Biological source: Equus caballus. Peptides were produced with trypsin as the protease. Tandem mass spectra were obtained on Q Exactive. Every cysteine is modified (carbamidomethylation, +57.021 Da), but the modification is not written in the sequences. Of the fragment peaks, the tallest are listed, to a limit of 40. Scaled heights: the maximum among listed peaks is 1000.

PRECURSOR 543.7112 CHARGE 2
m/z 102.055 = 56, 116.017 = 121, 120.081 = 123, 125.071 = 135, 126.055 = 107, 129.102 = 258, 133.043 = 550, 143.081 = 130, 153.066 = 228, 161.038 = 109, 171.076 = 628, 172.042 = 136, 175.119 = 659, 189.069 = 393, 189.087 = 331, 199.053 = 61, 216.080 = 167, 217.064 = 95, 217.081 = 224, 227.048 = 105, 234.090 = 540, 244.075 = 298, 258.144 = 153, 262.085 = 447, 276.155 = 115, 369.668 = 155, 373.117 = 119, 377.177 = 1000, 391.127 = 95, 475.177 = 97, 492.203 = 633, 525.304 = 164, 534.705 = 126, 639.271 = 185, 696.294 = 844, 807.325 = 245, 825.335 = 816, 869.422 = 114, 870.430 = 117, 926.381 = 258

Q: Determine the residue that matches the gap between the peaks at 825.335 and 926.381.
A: The interval measures 101.046 and matches threonine (T), residue mass 101.048.

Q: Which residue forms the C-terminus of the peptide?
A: Arginine, i.e. R.

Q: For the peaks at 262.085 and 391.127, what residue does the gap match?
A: Subtraction gives 129.042, which matches the residue mass of glutamate (E) (129.043).

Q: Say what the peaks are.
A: 377.177 -> y3 | 696.294 -> y6 | 825.335 -> y7 | 175.119 -> y1 | 492.203 -> y4 | 133.043 -> a1 | 234.090 -> a2 | 262.085 -> b2 | 244.075 -> b2-H2O | 926.381 -> y8 | 807.325 -> y7-H2O | 639.271 -> y5 | 534.705 -> prec-H2O²⁺ | 120.081 -> Imm-F | 373.117 -> b3-H2O | 475.177 -> y4-NH3 | 391.127 -> b3 | 102.055 -> Imm-E

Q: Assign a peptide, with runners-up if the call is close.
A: CTEGFN(deam)SDR (confidence 0.99)

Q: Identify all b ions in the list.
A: b2 and b3.

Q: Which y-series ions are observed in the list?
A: y1, y3, y4, y5, y6, y7 and y8.

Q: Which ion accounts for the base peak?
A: m/z 377.177 is y3: the last 3 residues (SDR), charge 1+.

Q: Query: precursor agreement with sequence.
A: Against the calculated m/z of 543.7115, the error is -0.5 ppm.